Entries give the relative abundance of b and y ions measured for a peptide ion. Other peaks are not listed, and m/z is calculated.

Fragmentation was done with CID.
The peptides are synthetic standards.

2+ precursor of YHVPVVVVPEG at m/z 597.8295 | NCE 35
205.082|1 [y2]
301.130|2 [b2]
302.135|53 [y3]
400.198|3 [b3]
401.203|17 [y4]
447.266|2 [b8^2]
495.792|3 [b9^2]
497.251|1 [b4]
500.271|3 [y5]
560.313|5 [b10^2]
695.388|7 [b6]
794.456|23 [b7]
795.461|13 [y8]
893.524|100 [b8]
894.529|44 [y9]

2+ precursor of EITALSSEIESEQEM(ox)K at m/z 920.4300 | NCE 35
294.148|5 [y2]
344.182|1 [b3]
415.219|10 [b4]
423.191|10 [y3]
528.303|17 [b5]
551.249|28 [y4]
569.750|1 [y9^2]
613.266|3 [y10^2]
615.335|10 [b6]
656.782|1 [y11^2]
680.292|22 [y5]
702.367|6 [b7]
713.324|5 [y12^2]
748.843|13 [y13^2]
767.324|100 [y6]
799.367|20 [y14^2]
831.409|25 [b8]
855.909|3 [y15^2]
896.367|82 [y7]
944.494|23 [b9]
1009.451|68 [y8]
1073.536|39 [b10]
1138.493|26 [y9]
1160.568|11 [b11]
1225.525|47 [y10]
1289.611|12 [b12]
1312.557|84 [y11]
1417.669|15 [b13]
1425.641|18 [y12]
1496.678|6 [y13]
1546.712|6 [b14]
1597.726|2 [y14]
1693.747|5 [b15]

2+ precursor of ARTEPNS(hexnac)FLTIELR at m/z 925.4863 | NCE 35
288.203|18 [y2]
329.193|7 [b3]
417.246|4 [y3]
458.236|45 [b4]
530.330|9 [y4]
553.759|2 [b8^2]
591.324|1 [y8^2]
610.301|1 [b9^2]
631.377|3 [y5]
669.331|9 [b6]
717.367|2 [b11^2]
744.461|7 [y6]
761.393|9 [y11^2]
781.888|8 [b12^2]
811.917|12 [y12^2]
838.430|4 [b13^2]
889.968|16 [y13^2]
891.530|5 [y7]
1106.511|4 [b8]
1181.641|13 [y8]
1295.684|2 [y9]
1320.643|4 [b10]
1392.737|100 [y10]
1521.780|11 [y11]
1562.770|43 [b12]
1622.827|18 [y12]
1675.854|16 [b13]

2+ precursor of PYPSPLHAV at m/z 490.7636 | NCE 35
189.123|2 [y2]
261.123|30 [b2]
326.182|2 [y3]
358.176|2 [b3]
360.706|20 [y7^2]
396.706|5 [b7^2]
432.224|16 [b8^2]
445.208|4 [b4]
536.319|7 [y5]
623.351|3 [y6]
655.345|1 [b6]
720.404|100 [y7]
792.404|2 [b7]

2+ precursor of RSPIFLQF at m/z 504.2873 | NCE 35
166.086|41 [y1]
227.642|3 [b4^2]
244.140|2 [b2]
294.145|29 [y2]
301.176|3 [b5^2]
357.719|100 [b6^2]
407.229|31 [y3]
421.748|82 [b7^2]
454.277|29 [b4]
554.297|16 [y4]
601.346|61 [b5]
714.430|52 [b6]
764.434|3 [y6]
842.488|92 [b7]

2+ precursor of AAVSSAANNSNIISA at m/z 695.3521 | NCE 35
242.150|4 [b3]
290.171|16 [y3]
329.182|4 [b4]
403.255|2 [y4]
416.214|2 [b5]
487.251|10 [b6]
517.298|6 [y5]
558.288|16 [b7]
604.330|10 [y6]
672.331|12 [b8]
718.373|10 [y7]
786.374|14 [b9]
832.416|22 [y8]
873.406|8 [b10]
903.453|16 [y9]
974.490|6 [y10]
987.449|14 [b11]
1061.522|8 [y11]
1100.533|100 [b12]
1148.554|16 [y12]
1213.617|78 [b13]

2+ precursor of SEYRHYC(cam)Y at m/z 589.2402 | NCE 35
182.081|1 [y1]
217.082|3 [b2]
337.156|2 [b5^2]
342.112|25 [y2]
380.145|1 [b3]
399.671|2 [y5^2]
418.688|13 [b6^2]
481.203|46 [y6^2]
498.703|100 [b7^2]
505.175|10 [y3]
536.246|14 [b4]
545.724|2 [y7^2]
642.234|6 [y4]
673.305|38 [b5]
798.335|7 [y5]
836.369|52 [b6]
961.398|11 [y6]
996.399|2 [b7]

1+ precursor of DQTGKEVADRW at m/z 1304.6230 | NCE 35
646.331|9 [y5]
659.299|1 [b6]
758.368|2 [b7]
775.373|2 [y6]
829.405|1 [b8]
903.468|2 [y7]
944.432|4 [b9]
960.490|4 [y8]
1061.537|5 [y9]
1100.533|12 [b10]
1189.596|100 [y10]

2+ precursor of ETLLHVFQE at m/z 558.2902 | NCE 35
231.098|6 [b2]
276.119|74 [y2]
297.666|4 [b5^2]
330.161|6 [y5^2]
344.182|4 [b3]
420.734|4 [b7^2]
423.187|49 [y3]
443.245|17 [y7^2]
457.266|13 [b4]
484.764|100 [b8^2]
493.769|9 [y8^2]
522.256|26 [y4]
594.325|17 [b5]
659.315|23 [y5]
693.393|30 [b6]
772.399|13 [y6]
840.461|57 [b7]
885.483|17 [y7]
968.520|70 [b8]
986.531|4 [y8]